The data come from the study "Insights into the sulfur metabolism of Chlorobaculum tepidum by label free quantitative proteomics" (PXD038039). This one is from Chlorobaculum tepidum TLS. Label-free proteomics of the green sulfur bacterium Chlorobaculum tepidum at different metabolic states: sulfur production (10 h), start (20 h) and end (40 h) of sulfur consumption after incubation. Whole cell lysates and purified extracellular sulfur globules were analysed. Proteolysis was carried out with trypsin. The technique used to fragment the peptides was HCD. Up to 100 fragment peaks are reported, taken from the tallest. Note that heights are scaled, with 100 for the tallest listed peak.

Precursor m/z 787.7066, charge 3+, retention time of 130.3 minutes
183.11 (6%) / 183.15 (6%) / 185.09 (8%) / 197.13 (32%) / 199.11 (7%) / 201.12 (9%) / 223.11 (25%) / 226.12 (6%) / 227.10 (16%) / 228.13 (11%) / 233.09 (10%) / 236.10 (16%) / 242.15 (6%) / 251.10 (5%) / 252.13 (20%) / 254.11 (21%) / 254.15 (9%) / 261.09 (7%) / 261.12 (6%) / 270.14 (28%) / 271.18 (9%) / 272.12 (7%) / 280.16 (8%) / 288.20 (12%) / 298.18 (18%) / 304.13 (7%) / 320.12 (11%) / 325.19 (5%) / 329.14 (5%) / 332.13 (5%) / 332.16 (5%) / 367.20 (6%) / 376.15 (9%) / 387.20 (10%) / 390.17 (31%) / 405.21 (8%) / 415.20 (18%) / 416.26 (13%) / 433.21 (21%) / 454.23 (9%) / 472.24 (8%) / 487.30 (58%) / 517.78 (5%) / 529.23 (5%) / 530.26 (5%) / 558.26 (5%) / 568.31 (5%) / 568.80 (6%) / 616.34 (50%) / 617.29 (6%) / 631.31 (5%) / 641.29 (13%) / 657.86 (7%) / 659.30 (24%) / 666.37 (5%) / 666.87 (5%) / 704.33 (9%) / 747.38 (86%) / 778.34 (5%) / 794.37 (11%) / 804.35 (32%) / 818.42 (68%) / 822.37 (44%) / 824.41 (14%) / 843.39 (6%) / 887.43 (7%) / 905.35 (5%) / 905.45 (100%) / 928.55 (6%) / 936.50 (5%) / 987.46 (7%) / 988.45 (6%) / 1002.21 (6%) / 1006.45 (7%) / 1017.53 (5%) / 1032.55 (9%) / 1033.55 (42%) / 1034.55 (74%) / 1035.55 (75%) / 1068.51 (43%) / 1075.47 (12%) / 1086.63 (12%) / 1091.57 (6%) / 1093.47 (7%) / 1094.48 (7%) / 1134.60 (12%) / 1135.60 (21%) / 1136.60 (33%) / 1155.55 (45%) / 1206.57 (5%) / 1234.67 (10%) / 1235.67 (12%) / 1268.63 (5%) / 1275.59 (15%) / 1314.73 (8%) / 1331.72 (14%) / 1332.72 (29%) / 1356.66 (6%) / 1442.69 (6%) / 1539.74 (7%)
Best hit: PATYPEYPSSLSYSAMEAQIR
Certainty: 0.99
Modifications: none; Formula: C105H157N25O35S; Calculated mass: 2360.0995 Da; Share of listed intensity explained: 59%; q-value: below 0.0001; Protein's organism: Chlorobaculum tepidum
Ions assigned: 183.11 = int. SL-H2O, 185.09 = int. PS, 199.11 = int. PE-CO, 201.12 = int. SL, 223.11 = int. SY-CO, 227.10 = int. PE, 233.09 = int. SY-H2O, 242.15 = a_3, 251.10 = int. SY, 252.13 = b_3-H2O, 254.11 = int. PSS-H2O, 261.09 = int. ME, 261.12 = int. YP, 270.14 = b_3, 271.18 = y_2-NH3, 272.12 = int. PSS, 288.20 = y_2, 329.14 = int. EAQ, 332.13 = int. AME, 390.17 = int. YPE, 405.21 = a_4, 415.20 = b_4-H2O, 416.26 = y_3, 433.21 = b_4, 472.24 = int. PSSLS, 487.30 = y_4, 530.26 = b_5, 616.34 = y_5, 631.31 = a_6, 641.29 = b_6-H2O, 659.30 = b_6, 747.38 = y_6, 794.37 = a_7, 804.35 = b_7-H2O, 818.42 = y_7, 822.37 = b_7, 843.39 = y_15-NH3 2+, 887.43 = y_8-H2O, 905.45 = y_8, 1006.45 = b_9, 1068.51 = y_9, 1075.47 = b_10-H2O, 1155.55 = y_10, 1206.57 = b_11, 1268.63 = y_11, 1275.59 = b_12-H2O, 1442.69 = y_13, 1539.74 = y_14